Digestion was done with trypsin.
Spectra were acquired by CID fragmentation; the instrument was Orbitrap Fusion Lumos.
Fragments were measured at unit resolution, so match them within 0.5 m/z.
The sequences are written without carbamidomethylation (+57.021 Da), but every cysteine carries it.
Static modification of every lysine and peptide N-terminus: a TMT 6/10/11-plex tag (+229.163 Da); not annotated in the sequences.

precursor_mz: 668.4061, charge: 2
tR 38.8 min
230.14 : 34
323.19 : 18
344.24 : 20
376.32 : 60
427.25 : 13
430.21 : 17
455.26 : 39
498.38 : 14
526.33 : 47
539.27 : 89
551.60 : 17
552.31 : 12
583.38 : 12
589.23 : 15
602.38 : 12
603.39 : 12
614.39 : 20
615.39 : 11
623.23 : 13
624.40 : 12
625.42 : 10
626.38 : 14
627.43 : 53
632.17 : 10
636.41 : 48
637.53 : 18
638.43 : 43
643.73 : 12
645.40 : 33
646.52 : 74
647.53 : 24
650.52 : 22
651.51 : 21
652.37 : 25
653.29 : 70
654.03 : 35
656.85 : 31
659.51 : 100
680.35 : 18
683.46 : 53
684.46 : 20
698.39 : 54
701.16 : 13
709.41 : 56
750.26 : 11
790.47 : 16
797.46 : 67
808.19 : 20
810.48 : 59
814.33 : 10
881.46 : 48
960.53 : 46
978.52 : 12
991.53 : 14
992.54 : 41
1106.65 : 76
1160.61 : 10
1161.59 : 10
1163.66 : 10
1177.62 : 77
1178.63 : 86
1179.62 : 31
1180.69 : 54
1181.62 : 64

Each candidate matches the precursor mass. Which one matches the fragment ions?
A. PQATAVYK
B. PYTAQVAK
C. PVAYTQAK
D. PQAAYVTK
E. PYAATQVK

Option A. A count of matched b and y ions gives 12 for A, 3 for B, 2 for C, 6 for D and 4 for E.

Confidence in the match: almost certain
Marked peaks: 659.51: prec-H2O(2+) | 539.27: y2 | 797.46: b6 | 376.32: y1 | 810.48: y5 | 709.41: y4 | 698.39: b5 | 627.43: b4 | 881.46: y6 | 526.33: b3 | 960.53: b7 | 638.43: y3 | 455.26: b2 | 680.35: b5-H2O | 498.38: a3 | 991.53: y7-H2O | 427.25: a2